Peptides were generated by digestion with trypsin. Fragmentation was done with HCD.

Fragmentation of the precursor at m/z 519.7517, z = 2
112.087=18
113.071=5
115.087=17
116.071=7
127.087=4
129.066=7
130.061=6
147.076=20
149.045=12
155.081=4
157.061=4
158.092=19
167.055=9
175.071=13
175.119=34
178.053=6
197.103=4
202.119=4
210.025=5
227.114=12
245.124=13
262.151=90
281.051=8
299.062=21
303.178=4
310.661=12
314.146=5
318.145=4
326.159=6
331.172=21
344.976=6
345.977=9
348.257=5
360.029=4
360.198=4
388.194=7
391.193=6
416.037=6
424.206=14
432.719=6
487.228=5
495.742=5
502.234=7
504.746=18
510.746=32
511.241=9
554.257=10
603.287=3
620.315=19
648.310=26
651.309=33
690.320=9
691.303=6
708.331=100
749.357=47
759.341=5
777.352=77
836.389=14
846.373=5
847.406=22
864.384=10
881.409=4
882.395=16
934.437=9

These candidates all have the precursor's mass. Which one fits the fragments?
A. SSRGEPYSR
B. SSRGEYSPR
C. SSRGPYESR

C fits best. A count of matched b and y ions gives 11 for A, 9 for B and 14 for C.

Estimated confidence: confident, 99%
Identified fragments: 112.087 [Imm-R-17], 127.087 [internal GP-28], 147.076 [a2], 155.081 [internal GP], 157.061 [b2-18], 158.092 [y1-17], 175.071 [b2], 175.119 [y1], 245.124 [y2-17], 262.151 [y2], 303.178 [a3], 314.146 [b3-17], 318.145 [internal GPY], 326.159 [y5^2+], 331.172 [b3], 360.198 [a4], 388.194 [b4], 391.193 [y3], 424.206 [y7-17^2+], 432.719 [y7^2+], 510.746 [precursor-18^2+], 511.241 [precursor-17^2+], 554.257 [y4], 620.315 [a6], 648.310 [b6], 651.309 [y5], 690.320 [y6-18], 691.303 [y6-17], 708.331 [y6], 749.357 [a7], 759.341 [b7-18], 777.352 [b7], 836.389 [a8], 846.373 [b8-18], 847.406 [y7-17], 864.384 [b8], 934.437 [y8-17]